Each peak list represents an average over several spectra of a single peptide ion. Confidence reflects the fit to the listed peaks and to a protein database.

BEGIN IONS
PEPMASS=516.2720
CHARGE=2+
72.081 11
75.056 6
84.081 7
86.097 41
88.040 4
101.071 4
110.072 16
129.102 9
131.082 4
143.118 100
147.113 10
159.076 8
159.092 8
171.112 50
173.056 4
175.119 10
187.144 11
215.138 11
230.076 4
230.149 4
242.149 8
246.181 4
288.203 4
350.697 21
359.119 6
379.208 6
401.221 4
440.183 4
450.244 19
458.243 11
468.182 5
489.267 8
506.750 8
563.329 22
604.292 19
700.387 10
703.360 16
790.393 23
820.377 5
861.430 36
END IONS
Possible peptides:
- GIASVDDQVK (prob. 99%)
PTMs: none
Matched intensity: 65%
Protein match: Potassium binding protein Kbp (kbp, P0ADE6)
Residues: 79-88
Species: Escherichia coli
Order taken from the database: G1-I2, D7-Q8
Ions assigned: 147.11 -> y(1), 246.18 -> y(2), 489.27 -> y(4), 604.29 -> y(5), 703.36 -> y(6), 790.39 -> y(7), 861.43 -> y(8), 171.11 -> b(2), 242.15 -> b(3), 129.10 -> y(1)-H2O, 143.12 -> a(2), 131.08 -> AS-CO internal, 159.08 -> AS internal, 359.12 -> DDQ internal, 72.08 -> Imm-V, 84.08 -> Imm-K-NH3, 86.10 -> Imm-L/I, 88.04 -> Imm-D, 101.07 -> Imm-Q

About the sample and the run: The sample under study is from Escherichia coli. The experiment used HCD for fragmentation.